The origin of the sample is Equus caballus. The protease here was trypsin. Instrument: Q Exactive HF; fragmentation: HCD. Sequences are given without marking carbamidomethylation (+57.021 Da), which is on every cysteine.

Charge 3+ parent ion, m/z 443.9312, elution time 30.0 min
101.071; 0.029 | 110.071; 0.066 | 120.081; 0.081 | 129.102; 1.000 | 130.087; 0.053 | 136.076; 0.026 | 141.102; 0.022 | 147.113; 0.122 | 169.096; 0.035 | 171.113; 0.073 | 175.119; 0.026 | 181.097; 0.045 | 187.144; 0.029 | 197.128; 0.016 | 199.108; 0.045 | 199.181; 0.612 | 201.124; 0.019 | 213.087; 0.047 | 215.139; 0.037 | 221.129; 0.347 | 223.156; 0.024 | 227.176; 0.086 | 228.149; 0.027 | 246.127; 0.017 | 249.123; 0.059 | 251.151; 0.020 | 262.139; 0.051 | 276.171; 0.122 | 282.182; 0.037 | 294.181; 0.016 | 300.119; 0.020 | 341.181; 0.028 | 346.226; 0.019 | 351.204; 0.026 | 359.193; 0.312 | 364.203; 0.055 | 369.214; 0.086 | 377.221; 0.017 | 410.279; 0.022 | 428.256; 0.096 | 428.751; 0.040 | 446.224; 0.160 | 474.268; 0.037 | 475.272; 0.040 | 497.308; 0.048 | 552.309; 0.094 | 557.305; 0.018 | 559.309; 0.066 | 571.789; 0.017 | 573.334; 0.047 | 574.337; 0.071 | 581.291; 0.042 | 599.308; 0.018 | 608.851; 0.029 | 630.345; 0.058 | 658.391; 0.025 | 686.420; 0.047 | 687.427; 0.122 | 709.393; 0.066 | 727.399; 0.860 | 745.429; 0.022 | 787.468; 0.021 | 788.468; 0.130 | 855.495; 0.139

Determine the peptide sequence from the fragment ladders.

In neutral form, the 3+ precursor at m/z 443.9312 has a mass of 1328.772 Da.

The y series is read from the C-terminus and starts from water plus a proton (19.018):
y1 147.113: +128.095 = K
y2 262.139: +115.026 = D
y3 359.193: +97.054 = P
y4 446.224: +87.031 = S
y5 559.309: +113.085 = L/I
y6 630.345: +71.036 = A
y7 727.399: +97.054 = P
y8 855.495: +128.096 = K
Gap from the last y ion to MH+: 474.28 = a gap (residues unknown)

These steps get as far as <gap 474.28>KPALSPDK, leaving the gaps open. Read L as L or I.

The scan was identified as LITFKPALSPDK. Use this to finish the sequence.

474.28 = LITF (calculated 474.284)
Whole peptide: calculated 1328.770 Da, measured 1328.772.

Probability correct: 0.99
Marked peaks:
* 129.102 = y1-H2O
* 727.399 = y7
* 199.181 = a2
* 221.129 = int. TF-CO
* 359.193 = y3
* 446.224 = y4
* 855.495 = y8
* 276.171 = int. FK
* 147.113 = y1
* 552.309 = y10^2+
* 227.176 = b2
* 369.214 = int. PALS
* 120.081 = imm. F
* 559.309 = y5
* 709.393 = y7-H2O
* 249.123 = int. TF
* 630.345 = y6
* 364.203 = y7^2+
* 130.087 = y1-NH3
* 262.139 = y2
* 213.087 = int. PD
* 581.291 = int. PALSPD
* 474.268 = int. TFKP
* 282.182 = int. PAL
* 215.139 = int. IT
* 169.096 = int. PA
* 608.851 = y11^2+
* 187.144 = int. IT-CO
* 341.181 = y3-H2O
* 141.102 = int. PA-CO
* 410.279 = int. KPAL
* 300.119 = int. SPD
* 201.124 = int. LS
* 377.221 = int. TFK
* 197.128 = int. IT-H2O